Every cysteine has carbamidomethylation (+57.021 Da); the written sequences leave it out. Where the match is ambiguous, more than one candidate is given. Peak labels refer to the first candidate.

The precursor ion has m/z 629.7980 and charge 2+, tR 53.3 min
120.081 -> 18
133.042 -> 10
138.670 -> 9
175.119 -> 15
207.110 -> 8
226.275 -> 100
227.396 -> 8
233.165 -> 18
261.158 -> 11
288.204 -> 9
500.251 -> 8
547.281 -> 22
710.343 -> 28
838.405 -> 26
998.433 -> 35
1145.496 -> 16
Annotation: {"120.081": "Imm-F", "133.042": "Imm-C(cam)", "175.119": "y1", "233.165": "a2", "261.158": "b2", "547.281": "y5", "710.343": "y6", "838.405": "y7", "998.433": "y8", "1145.496": "y9"}
Matches:
  IFCQYGTVDR: 99%
Molecular formula: C55H83N15O17S
Calculated monoisotopic mass: 1257.5812 Da
Mass error: +0.2 ppm
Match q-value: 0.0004
Measured neutral mass: 1257.581 Da
Residues whose order the peaks leave open: G6-D9

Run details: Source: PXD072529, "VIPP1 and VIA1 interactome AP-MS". Species in the dataset: Synechocystis sp. PCC 6803 and Chlamydomonas reinhardtii. Recorded for this sample: extract: co-immunoprecipitation eluate, in-gel trypsin digest. Proteins were proteolysed with trypsin. The method of fragmentation was HCD.